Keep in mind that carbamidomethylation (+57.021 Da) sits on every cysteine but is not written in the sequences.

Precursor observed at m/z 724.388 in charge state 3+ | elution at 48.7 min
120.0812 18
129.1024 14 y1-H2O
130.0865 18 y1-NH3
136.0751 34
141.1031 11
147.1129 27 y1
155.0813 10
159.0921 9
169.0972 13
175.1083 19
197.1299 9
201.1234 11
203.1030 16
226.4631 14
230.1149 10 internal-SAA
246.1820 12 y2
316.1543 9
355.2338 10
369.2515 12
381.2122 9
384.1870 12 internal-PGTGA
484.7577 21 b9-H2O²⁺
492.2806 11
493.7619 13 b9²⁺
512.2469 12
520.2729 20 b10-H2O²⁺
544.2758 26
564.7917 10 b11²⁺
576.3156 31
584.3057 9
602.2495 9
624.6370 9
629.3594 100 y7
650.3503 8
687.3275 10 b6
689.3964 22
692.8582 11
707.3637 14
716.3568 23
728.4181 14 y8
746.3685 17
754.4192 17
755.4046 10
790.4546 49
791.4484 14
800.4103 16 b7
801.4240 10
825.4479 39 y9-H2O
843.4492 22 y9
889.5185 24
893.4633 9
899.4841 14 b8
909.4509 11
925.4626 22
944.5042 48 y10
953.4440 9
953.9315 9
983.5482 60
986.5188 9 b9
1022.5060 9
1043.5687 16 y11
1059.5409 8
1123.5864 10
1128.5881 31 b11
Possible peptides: {"KNEISDLVSAAVTDVPGTGAVK": "99%"}
PTMs: none
Elemental formula: C93H159N25O34
Theoretical neutral mass: 2170.1481 Da
Explained intensity: 41%
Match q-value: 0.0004

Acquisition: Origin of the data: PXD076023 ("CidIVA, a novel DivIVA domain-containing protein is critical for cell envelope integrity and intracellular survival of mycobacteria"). The digesting enzyme was trypsin. MS2 spectra: HCD, acquired on orbitrap.